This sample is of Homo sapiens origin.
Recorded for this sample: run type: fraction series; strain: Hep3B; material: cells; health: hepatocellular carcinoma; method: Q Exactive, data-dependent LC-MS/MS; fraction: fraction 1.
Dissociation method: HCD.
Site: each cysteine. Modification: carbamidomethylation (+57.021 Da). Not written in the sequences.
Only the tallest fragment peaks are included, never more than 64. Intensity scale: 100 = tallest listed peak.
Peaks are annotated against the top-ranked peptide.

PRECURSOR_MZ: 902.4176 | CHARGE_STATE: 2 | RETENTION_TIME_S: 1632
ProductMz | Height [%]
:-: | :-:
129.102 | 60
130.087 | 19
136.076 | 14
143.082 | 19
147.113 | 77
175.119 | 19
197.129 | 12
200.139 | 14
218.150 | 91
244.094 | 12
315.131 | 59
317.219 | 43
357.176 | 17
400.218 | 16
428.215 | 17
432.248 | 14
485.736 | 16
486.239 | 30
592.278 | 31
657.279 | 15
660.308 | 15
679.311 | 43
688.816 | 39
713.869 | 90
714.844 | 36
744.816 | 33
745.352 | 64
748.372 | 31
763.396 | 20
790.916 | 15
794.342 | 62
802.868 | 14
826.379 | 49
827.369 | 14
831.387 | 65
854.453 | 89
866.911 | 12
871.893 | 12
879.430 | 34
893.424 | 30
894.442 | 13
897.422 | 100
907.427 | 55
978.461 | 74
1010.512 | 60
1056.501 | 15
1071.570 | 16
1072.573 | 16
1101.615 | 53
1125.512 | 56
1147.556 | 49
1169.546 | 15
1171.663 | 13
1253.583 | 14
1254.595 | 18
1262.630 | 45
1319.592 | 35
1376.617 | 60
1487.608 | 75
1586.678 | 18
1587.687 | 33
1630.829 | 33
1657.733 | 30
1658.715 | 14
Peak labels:
* 129.102 = y1-H2O
* 130.087 = y1-NH3
* 143.082 = b2
* 147.113 = y1
* 200.139 = y2-H2O
* 218.150 = y2
* 244.094 = internal-AGD
* 315.131 = b4
* 317.219 = y3
* 357.176 = internal-AGDL
* 400.218 = a5
* 428.215 = b5
* 432.248 = y4
* 592.278 = y5
* 657.279 = b8
* 660.308 = y12++
* 679.311 = y6
* 688.816 = y13++
* 745.352 = y14++
* 794.342 = b9
* 802.868 = y15++
* 826.379 = y7
* 831.387 = y16++
* 866.911 = y17++
* 879.430 = a10
* 893.424 = p-H2O++
* 897.422 = y8
* 907.427 = b10
* 978.461 = b11
* 1010.512 = y9
* 1125.512 = b12
* 1147.556 = y10
* 1319.592 = y12
* 1376.617 = y13
* 1487.608 = b15
* 1586.678 = b16
* 1587.687 = y15-NH3
* 1657.733 = b17
Assignment: AAGDLGGDHLAFSCDVAK [near certain, 99%]
Monoisotopic mass: 1802.8257 Da; Explained intensity: 69%; Bond coverage: 16 of 17; Species: Homo sapiens; Measured neutral mass: 1802.821 Da